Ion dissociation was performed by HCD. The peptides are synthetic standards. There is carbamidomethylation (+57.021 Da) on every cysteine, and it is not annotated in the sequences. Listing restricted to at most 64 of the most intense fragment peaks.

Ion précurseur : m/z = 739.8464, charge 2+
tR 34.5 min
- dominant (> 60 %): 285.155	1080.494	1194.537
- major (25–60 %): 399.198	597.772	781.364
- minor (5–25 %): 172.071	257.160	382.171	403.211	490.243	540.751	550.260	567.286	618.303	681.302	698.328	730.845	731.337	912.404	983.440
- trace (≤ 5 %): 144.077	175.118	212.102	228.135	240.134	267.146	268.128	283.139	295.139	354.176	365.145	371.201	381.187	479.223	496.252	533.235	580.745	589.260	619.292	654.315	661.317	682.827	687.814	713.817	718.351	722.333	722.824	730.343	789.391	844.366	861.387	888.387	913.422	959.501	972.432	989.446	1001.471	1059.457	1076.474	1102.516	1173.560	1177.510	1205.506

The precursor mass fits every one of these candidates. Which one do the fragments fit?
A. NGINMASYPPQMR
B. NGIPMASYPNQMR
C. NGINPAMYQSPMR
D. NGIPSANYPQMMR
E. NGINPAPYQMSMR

C, which is NGINPAMYQSPMR.

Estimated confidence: 99%
Identified fragments: a2 = 144.077 | b2 = 172.071 | y1 = 175.118 | int. NP = 212.102 | int. IN = 228.135 | a3 = 257.160 | b3-H2O = 267.146 | b3-NH3 = 268.128 | int. NPA = 283.139 | b3 = 285.155 | a4 = 371.201 | b4-H2O = 381.187 | b4-NH3 = 382.171 | b4 = 399.198 | y3 = 403.211 | b5-NH3 = 479.223 | y4 = 490.243 | b5 = 496.252 | y9++ = 540.751 | b6-NH3 = 550.260 | b6 = 567.286 | y10-NH3++ = 589.260 | y10++ = 597.772 | y5 = 618.303 | y11++ = 654.315 | b7-NH3 = 681.302 | y12++ = 682.827 | b7 = 698.328 | parent-H2O++ = 730.845 | parent-NH3++ = 731.337 | y6 = 781.364 | b8-NH3 = 844.366 | b8 = 861.387 | y7 = 912.404 | y8 = 983.440 | b9 = 989.446 | b10-NH3 = 1059.457 | b10 = 1076.474 | y9 = 1080.494 | y10-NH3 = 1177.510 | y10 = 1194.537